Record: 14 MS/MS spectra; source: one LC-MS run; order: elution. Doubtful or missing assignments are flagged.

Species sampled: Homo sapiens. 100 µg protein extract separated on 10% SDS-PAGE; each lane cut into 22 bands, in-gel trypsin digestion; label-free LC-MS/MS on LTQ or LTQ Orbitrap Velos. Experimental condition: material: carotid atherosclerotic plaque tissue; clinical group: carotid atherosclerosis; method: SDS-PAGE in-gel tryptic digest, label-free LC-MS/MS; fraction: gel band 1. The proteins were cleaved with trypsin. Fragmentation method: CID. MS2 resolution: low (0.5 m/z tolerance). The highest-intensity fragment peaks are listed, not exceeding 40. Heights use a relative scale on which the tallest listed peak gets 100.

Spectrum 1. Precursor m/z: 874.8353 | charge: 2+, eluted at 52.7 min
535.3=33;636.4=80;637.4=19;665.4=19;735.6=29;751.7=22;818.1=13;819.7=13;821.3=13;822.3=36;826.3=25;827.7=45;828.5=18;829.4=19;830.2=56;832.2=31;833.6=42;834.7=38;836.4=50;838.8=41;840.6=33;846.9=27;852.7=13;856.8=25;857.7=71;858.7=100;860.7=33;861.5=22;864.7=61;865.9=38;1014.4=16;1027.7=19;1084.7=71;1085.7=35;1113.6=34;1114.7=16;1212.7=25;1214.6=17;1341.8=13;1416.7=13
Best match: C[+57.0215]SC[+57.0215]EQGYEVTSDE[+57.0215]K [very low, 25%]; else C[+57.0215]SC[+57.0215]EQGYEVTSD[+57.0215]EK [very low, 10%]; else anything else [medium, 65%]
The fragments leave the site open.
Labelled peaks (best match):
535.3=33 [y4];636.4=80 [y5];637.4=19 [y5 13C];665.4=19 [b5];735.6=29 [y6];751.7=22 [y12^2+];818.1=13 [?];819.7=13 [?];821.3=13 [?];822.3=36 [?];826.3=25 [?];827.7=45 [?];828.5=18 [?];829.4=19 [?];830.2=56 [?];832.2=31 [?];833.6=42 [?];834.7=38 [?];836.4=50 [?];838.8=41 [?];840.6=33 [?];846.9=27 [?];852.7=13 [?];856.8=25 [?];857.7=71 [?];858.7=100 [?];860.7=33 [?];861.5=22 [?];864.7=61 [y7];865.9=38 [?];1014.4=16 [b8];1027.7=19 [y8];1084.7=71 [y9];1085.7=35 [y9 13C];1113.6=34 [b9];1114.7=16 [b9 13C];1212.7=25 [y10];1214.6=17 [b10];1341.8=13 [y11];1416.7=13 [b12]

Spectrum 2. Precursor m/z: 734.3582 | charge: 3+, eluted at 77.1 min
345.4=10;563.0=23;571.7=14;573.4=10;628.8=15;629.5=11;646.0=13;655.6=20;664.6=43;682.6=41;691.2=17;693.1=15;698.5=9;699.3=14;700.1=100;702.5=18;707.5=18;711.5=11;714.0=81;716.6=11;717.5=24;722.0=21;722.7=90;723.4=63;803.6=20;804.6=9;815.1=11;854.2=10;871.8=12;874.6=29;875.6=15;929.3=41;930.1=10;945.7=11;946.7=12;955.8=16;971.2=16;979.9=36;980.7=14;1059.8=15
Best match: ED[+57.0215]KESNPATINAATELDTPK [very low, 20%]; else EDKE[+57.0215]SNPATINAATELDTPK [very low, 15%]; else E[+57.0215]DKESNPATINAATELDTPK [very low, 15%]; else [+57.0215]-EDKESNPATINAATELDTPK [very low, 15%]; else anything else [very low, 35%]
The fragments leave the site open.
Labelled peaks (best match):
345.4=10 [y3];563.0=23 [b10-H2O^2+];571.7=14 [?];573.4=10 [y5];628.8=15 [?];629.5=11 [?];646.0=13 [?];655.6=20 [b12-H2O^2+];664.6=43 [b12^2+];682.6=41 [?];691.2=17 [?];693.1=15 [?];698.5=9 [?];699.3=14 [?];700.1=100 [b13^2+];702.5=18 [y6];707.5=18 [?];711.5=11 [?];714.0=81 [?];716.6=11 [?];717.5=24 [?];722.0=21 [?];722.7=90 [?];723.4=63 [?];803.6=20 [y7];804.6=9 [y7 13C];815.1=11 [b15^2+];854.2=10 [?];871.8=12 [b16^2+];874.6=29 [y8];875.6=15 [y8 13C];929.3=41 [b17^2+];930.1=10 [?];945.7=11 [y9];946.7=12 [?];955.8=16 [?];971.2=16 [?];979.9=36 [b18^2+];980.7=14 [?];1059.8=15 [y10]

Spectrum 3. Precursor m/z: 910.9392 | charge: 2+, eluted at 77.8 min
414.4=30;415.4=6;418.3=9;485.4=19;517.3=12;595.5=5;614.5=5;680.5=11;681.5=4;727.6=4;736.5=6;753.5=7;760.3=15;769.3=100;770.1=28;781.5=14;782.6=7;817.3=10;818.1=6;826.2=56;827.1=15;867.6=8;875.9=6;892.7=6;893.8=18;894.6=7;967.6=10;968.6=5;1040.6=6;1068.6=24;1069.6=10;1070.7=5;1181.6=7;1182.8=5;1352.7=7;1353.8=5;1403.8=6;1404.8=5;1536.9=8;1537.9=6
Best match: VANPSGNLTE[+57.0215]TYVQDR [fairly high, 90%]
Precursor mass error: -3.4 ppm | Bond coverage: 10 of 15
Labelled peaks:
414.4=30 [?];415.4=6 [?];418.3=9 [y3];485.4=19 [?];517.3=12 [y4];595.5=5 [?];614.5=5 [?];680.5=11 [y5];681.5=4 [y5 13C];727.6=4 [?];736.5=6 [b8-NH3];753.5=7 [b8];760.3=15 [y13-H2O^2+];769.3=100 [y13^2+];770.1=28 [?];781.5=14 [y6];782.6=7 [y6 13C];817.3=10 [?];818.1=6 [?];826.2=56 [y14^2+];827.1=15 [?];867.6=8 [?];875.9=6 [?];892.7=6 [?];893.8=18 [?];894.6=7 [?];967.6=10 [y7];968.6=5 [y7 13C];1040.6=6 [b10];1068.6=24 [y8];1069.6=10 [y8 13C];1070.7=5 [?];1181.6=7 [y9];1182.8=5 [y9 13C];1352.7=7 [y11];1353.8=5 [y11 13C];1403.8=6 [b13];1404.8=5 [b13 13C];1536.9=8 [y13];1537.9=6 [y13 13C]

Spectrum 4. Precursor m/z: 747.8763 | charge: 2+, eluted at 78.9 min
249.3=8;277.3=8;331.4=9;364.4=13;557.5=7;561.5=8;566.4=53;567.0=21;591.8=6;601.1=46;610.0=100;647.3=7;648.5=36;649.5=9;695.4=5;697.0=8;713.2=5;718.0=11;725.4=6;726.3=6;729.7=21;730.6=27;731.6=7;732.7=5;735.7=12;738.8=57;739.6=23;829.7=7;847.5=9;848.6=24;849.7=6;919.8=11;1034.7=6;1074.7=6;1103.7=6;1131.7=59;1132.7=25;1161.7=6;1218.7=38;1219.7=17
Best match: YLSPDATVSTE[+57.0215]VR [medium, 65%]; else anything else [very low, 35%]
Labelled peaks:
249.3=8 [a2];277.3=8 [b2];331.4=9 [?];364.4=13 [b3];557.5=7 [y10-H2O^2+];561.5=8 [y4];566.4=53 [y10^2+];567.0=21 [?];591.8=6 [?];601.1=46 [y11-H2O^2+];610.0=100 [y11^2+];647.3=7 [b6];648.5=36 [y5];649.5=9 [y5 13C];695.4=5 [?];697.0=8 [?];713.2=5 [?];718.0=11 [?];725.4=6 [?];726.3=6 [?];729.7=21 [?];730.6=27 [y6-NH3 or b7-H2O];731.6=7 [?];732.7=5 [?];735.7=12 [?];738.8=57 [p-H2O^2+];739.6=23 [?];829.7=7 [b8-H2O];847.5=9 [b8];848.6=24 [y7];849.7=6 [y7 13C];919.8=11 [y8];1034.7=6 [y9];1074.7=6 [?];1103.7=6 [?];1131.7=59 [y10];1132.7=25 [y10 13C];1161.7=6 [?];1218.7=38 [y11];1219.7=17 [y11 13C]

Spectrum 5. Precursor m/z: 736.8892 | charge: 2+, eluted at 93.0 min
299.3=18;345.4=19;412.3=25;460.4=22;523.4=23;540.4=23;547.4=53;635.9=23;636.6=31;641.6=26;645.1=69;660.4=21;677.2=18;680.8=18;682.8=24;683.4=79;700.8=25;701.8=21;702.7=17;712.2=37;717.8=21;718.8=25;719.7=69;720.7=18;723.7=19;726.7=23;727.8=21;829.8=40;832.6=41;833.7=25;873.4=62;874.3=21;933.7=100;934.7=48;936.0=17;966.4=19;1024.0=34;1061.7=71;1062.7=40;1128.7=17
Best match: IANLQTD[+57.0215]LSDGLR [medium, 75%]; else anything else [very low, 25%]
Labelled peaks:
299.3=18 [b3];345.4=19 [y3];412.3=25 [b4];460.4=22 [y4];523.4=23 [b5-NH3];540.4=23 [b5];547.4=53 [y5];635.9=23 [?];636.6=31 [?];641.6=26 [b6];645.1=69 [y11^2+];660.4=21 [y6];677.2=18 [?];680.8=18 [y12^2+];682.8=24 [?];683.4=79 [?];700.8=25 [?];701.8=21 [?];702.7=17 [?];712.2=37 [?];717.8=21 [?];718.8=25 [?];719.7=69 [?];720.7=18 [?];723.7=19 [?];726.7=23 [?];727.8=21 [?];829.8=40 [?];832.6=41 [y7];833.7=25 [y7 13C];873.4=62 [?];874.3=21 [?];933.7=100 [y8];934.7=48 [y8 13C];936.0=17 [?];966.4=19 [?];1024.0=34 [?];1061.7=71 [y9];1062.7=40 [y9 13C];1128.7=17 [b10]

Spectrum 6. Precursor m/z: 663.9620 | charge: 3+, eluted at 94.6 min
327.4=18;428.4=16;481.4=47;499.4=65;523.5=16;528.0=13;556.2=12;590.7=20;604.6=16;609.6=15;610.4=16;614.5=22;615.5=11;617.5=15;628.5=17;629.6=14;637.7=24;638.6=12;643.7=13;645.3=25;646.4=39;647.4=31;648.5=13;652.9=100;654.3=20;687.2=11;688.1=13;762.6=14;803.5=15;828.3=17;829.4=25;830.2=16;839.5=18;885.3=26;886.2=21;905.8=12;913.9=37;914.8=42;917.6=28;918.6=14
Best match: YGDNNHSQGVN[+0.9840]WFHWK [low, 50%]; else YGDNNHSQ[+0.9840]GVNWFHWK [very low, 20%]; else YGDN[+0.9840]NHSQGVNWFHWK [very low, 10%]; else YGDNN[+0.9840]HSQGVNWFHWK [very low, 10%]
The fragments leave the site open.
Labelled peaks (best match):
327.4=18 [?];428.4=16 [?];481.4=47 [?];499.4=65 [?];523.5=16 [?];528.0=13 [?];556.2=12 [?];590.7=20 [?];604.6=16 [?];609.6=15 [?];610.4=16 [?];614.5=22 [?];615.5=11 [?];617.5=15 [y4];628.5=17 [?];629.6=14 [?];637.7=24 [?];638.6=12 [?];643.7=13 [?];645.3=25 [y10^2+];646.4=39 [?];647.4=31 [?];648.5=13 [?];652.9=100 [?];654.3=20 [?];687.2=11 [b12^2+];688.1=13 [?];762.6=14 [?];803.5=15 [y5];828.3=17 [y13^2+];829.4=25 [b14^2+];830.2=16 [?];839.5=18 [?];885.3=26 [y14^2+];886.2=21 [?];905.8=12 [?];913.9=37 [y15^2+];914.8=42 [?];917.6=28 [?];918.6=14 [?]

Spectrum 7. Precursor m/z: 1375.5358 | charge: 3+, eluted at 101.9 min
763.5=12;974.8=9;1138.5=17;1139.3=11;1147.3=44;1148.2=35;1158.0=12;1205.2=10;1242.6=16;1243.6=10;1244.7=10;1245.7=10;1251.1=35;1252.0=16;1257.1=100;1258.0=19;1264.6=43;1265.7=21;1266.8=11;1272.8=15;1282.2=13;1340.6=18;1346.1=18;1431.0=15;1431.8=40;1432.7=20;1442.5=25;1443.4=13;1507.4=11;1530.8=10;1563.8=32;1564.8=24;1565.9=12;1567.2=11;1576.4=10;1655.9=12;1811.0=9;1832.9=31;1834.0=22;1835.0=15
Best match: C[+39.9949]VDGQC[+57.0215]IC[+57.0215]HEGFTGLDC[+57.0215]GQHSC[+57.0215]PSDC[+57.0215]NNLGQC[+57.0215]VSGR [very low, 30%]; else anything else [medium, 70%]
Labelled peaks:
763.5=12 [y7];974.8=9 [y17^2+];1138.5=17 [?];1139.3=11 [?];1147.3=44 [y20^2+];1148.2=35 [?];1158.0=12 [b20^2+];1205.2=10 [?];1242.6=16 [b10];1243.6=10 [b10 13C];1244.7=10 [?];1245.7=10 [?];1251.1=35 [?];1252.0=16 [?];1257.1=100 [?];1258.0=19 [?];1264.6=43 [y11];1265.7=21 [y11 13C];1266.8=11 [?];1272.8=15 [b22-H2O^2+];1282.2=13 [?];1340.6=18 [?];1346.1=18 [?];1431.0=15 [b25^2+];1431.8=40 [?];1432.7=20 [?];1442.5=25 [y26^2+];1443.4=13 [?];1507.4=11 [?];1530.8=10 [?];1563.8=32 [y14];1564.8=24 [y14 13C];1565.9=12 [?];1567.2=11 [?];1576.4=10 [?];1655.9=12 [?];1811.0=9 [y16];1832.9=31 [b16];1834.0=22 [b16 13C];1835.0=15 [?]

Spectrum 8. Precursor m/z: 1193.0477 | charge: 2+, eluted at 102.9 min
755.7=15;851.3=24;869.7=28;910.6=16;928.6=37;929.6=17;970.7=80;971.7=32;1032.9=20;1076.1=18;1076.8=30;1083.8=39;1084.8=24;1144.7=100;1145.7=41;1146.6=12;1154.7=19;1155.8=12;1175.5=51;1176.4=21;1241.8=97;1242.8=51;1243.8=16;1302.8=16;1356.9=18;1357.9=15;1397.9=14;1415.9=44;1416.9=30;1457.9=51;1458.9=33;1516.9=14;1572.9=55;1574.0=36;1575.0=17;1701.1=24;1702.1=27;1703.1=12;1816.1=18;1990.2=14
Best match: SFSTFDKDTDSAITNC[+71.0371]ALSYK [medium, 70%]; else anything else [very low, 30%]
Labelled peaks:
755.7=15 [y6];851.3=24 [y15^2+];869.7=28 [y7];910.6=16 [b8-H2O];928.6=37 [b8];929.6=17 [b8 13C];970.7=80 [y8];971.7=32 [y8 13C];1032.9=20 [y18^2+];1076.1=18 [y19^2+];1076.8=30 [?];1083.8=39 [y9];1084.8=24 [y9 13C];1144.7=100 [b10];1145.7=41 [b10 13C];1146.6=12 [?];1154.7=19 [y10];1155.8=12 [y10 13C];1175.5=51 [?];1176.4=21 [?];1241.8=97 [y11];1242.8=51 [y11 13C];1243.8=16 [?];1302.8=16 [b12];1356.9=18 [y12];1357.9=15 [y12 13C];1397.9=14 [b13-H2O];1415.9=44 [b13];1416.9=30 [b13 13C];1457.9=51 [y13];1458.9=33 [y13 13C];1516.9=14 [b14];1572.9=55 [y14];1574.0=36 [y14 13C];1575.0=17 [?];1701.1=24 [y15];1702.1=27 [y15 13C];1703.1=12 [?];1816.1=18 [y16];1990.2=14 [?]

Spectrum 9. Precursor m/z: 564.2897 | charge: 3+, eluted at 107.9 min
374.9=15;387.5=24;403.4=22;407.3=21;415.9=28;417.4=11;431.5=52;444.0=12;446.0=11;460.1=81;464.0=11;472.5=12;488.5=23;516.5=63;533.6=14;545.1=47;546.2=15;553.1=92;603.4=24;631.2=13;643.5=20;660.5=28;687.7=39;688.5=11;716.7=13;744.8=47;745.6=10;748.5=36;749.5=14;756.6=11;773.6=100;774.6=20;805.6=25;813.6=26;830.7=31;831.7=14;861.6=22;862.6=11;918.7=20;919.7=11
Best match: unassigned

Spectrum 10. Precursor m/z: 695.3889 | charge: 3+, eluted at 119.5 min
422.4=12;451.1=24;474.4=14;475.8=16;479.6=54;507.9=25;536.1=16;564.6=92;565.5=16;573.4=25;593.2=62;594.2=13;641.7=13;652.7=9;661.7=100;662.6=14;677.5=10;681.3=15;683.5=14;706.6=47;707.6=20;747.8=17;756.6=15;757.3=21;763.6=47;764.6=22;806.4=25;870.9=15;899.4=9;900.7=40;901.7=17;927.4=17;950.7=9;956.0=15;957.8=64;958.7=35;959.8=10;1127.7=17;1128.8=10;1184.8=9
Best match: NHLVEIPPNLPSSLVE[+57.0215]LR [medium, 70%]; else anything else [very low, 30%]
Labelled peaks:
422.4=12 [?];451.1=24 [b8^2+];474.4=14 [y3];475.8=16 [?];479.6=54 [y8^2+];507.9=25 [b9^2+];536.1=16 [y9^2+];564.6=92 [b10^2+];565.5=16 [?];573.4=25 [y4];593.2=62 [y10^2+];594.2=13 [?];641.7=13 [y11^2+];652.7=9 [?];661.7=100 [?];662.6=14 [?];677.5=10 [?];681.3=15 [?];683.5=14 [?];706.6=47 [b6];707.6=20 [b6 13C];747.8=17 [?];756.6=15 [b14^2+ or y6-NH3];757.3=21 [?];763.6=47 [?];764.6=22 [?];806.4=25 [b15^2+];870.9=15 [?];899.4=9 [b16^2+];900.7=40 [b8];901.7=17 [b8 13C];927.4=17 [?];950.7=9 [?];956.0=15 [b17^2+];957.8=64 [y8];958.7=35 [y8 13C];959.8=10 [?];1127.7=17 [b10];1128.8=10 [b10 13C];1184.8=9 [y10]

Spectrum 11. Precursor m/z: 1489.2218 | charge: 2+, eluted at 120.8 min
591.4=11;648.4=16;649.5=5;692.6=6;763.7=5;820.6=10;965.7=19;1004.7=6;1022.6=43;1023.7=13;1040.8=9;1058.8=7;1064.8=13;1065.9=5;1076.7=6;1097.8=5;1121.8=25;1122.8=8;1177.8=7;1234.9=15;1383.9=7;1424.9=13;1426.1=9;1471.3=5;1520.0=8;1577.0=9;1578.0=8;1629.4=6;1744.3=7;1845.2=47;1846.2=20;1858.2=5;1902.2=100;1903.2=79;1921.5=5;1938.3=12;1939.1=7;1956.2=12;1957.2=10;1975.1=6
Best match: TISATATTEAEPEVDNLLVSDATPD[+57.0215]GFR [very low, 20%]; else TISATATTEAEPEVDNLLVSD[+57.0215]ATPDGFR [very low, 15%]; else anything else [medium, 65%]
The fragments leave the site open.
Labelled peaks (best match):
591.4=11 [?];648.4=16 [y5];649.5=5 [y5 13C];692.6=6 [?];763.7=5 [?];820.6=10 [y7];965.7=19 [?];1004.7=6 [y9-H2O];1022.6=43 [y9];1023.7=13 [y9 13C];1040.8=9 [?];1058.8=7 [b11-H2O];1064.8=13 [?];1065.9=5 [?];1076.7=6 [b11];1097.8=5 [?];1121.8=25 [y10];1122.8=8 [y10 13C];1177.8=7 [?];1234.9=15 [y11];1383.9=7 [b14-H2O];1424.9=13 [?];1426.1=9 [?];1471.3=5 [?];1520.0=8 [?];1577.0=9 [y14];1578.0=8 [y14 13C];1629.4=6 [?];1744.3=7 [?];1845.2=47 [?];1846.2=20 [?];1858.2=5 [?];1902.2=100 [y17];1903.2=79 [y17 13C];1921.5=5 [?];1938.3=12 [b19-H2O];1939.1=7 [?];1956.2=12 [b19];1957.2=10 [b19 13C];1975.1=6 [?]

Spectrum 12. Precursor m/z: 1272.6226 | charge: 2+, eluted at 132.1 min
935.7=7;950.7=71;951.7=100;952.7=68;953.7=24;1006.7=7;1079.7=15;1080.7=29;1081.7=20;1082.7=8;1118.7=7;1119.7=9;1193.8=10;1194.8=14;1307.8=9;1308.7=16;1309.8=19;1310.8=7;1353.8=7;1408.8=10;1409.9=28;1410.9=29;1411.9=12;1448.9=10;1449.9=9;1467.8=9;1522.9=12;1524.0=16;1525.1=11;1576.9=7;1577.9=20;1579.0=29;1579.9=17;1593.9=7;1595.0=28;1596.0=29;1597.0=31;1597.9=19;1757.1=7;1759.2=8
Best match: unknown

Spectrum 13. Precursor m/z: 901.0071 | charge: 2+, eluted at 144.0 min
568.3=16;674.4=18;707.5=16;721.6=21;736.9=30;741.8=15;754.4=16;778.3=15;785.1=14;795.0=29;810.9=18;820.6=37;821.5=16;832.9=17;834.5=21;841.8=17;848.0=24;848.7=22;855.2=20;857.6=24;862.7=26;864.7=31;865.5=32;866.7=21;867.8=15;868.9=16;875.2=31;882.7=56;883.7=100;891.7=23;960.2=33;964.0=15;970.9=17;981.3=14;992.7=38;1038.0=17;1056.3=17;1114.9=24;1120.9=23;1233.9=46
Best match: LVQNIIQTAVD[+57.0215]QFVR [medium, 70%]; else anything else [very low, 30%]
Labelled peaks:
568.3=16 [?];674.4=18 [?];707.5=16 [?];721.6=21 [y5];736.9=30 [?];741.8=15 [?];754.4=16 [?];778.3=15 [?];785.1=14 [?];795.0=29 [y13^2+];810.9=18 [?];820.6=37 [y6];821.5=16 [y6 13C];832.9=17 [?];834.5=21 [?];841.8=17 [?];848.0=24 [?];848.7=22 [?];855.2=20 [?];857.6=24 [?];862.7=26 [?];864.7=31 [?];865.5=32 [?];866.7=21 [?];867.8=15 [?];868.9=16 [?];875.2=31 [?];882.7=56 [?];883.7=100 [?];891.7=23 [y7];960.2=33 [?];964.0=15 [?];970.9=17 [?];981.3=14 [?];992.7=38 [y8];1038.0=17 [?];1056.3=17 [?];1114.9=24 [?];1120.9=23 [y9];1233.9=46 [y10]

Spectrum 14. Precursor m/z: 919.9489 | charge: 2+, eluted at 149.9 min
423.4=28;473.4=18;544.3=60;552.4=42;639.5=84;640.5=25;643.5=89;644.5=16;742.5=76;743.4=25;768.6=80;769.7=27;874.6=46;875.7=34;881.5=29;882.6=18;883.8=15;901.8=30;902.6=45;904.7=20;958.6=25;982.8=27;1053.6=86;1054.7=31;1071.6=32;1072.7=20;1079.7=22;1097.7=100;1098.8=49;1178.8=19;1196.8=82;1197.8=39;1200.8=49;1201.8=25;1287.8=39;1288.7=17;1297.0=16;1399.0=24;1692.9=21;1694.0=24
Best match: [+27.9949]-EVSEAVVDTLESEYLK [fairly high, 90%]
Precursor mass error: -0.0 ppm | Bond coverage: 11 of 15
Labelled peaks:
423.4=28 [y3];473.4=18 [b4];544.3=60 [b5];552.4=42 [y4];639.5=84 [y5];640.5=25 [y5 13C];643.5=89 [b6];644.5=16 [b6 13C];742.5=76 [b7];743.4=25 [b7 13C];768.6=80 [y6];769.7=27 [y6 13C];874.6=46 [?];875.7=34 [?];881.5=29 [y7];882.6=18 [y7 13C];883.8=15 [?];901.8=30 [?];902.6=45 [?];904.7=20 [?];958.6=25 [b9];982.8=27 [y8];1053.6=86 [b10-H2O];1054.7=31 [b10-H2O 13C];1071.6=32 [b10];1072.7=20 [b10 13C];1079.7=22 [y9-H2O];1097.7=100 [y9];1098.8=49 [y9 13C];1178.8=19 [y10-H2O];1196.8=82 [y10];1197.8=39 [y10 13C];1200.8=49 [b11];1201.8=25 [b11 13C];1287.8=39 [b12];1288.7=17 [b12 13C];1297.0=16 [?];1399.0=24 [?];1692.9=21 [b15];1694.0=24 [b15 13C]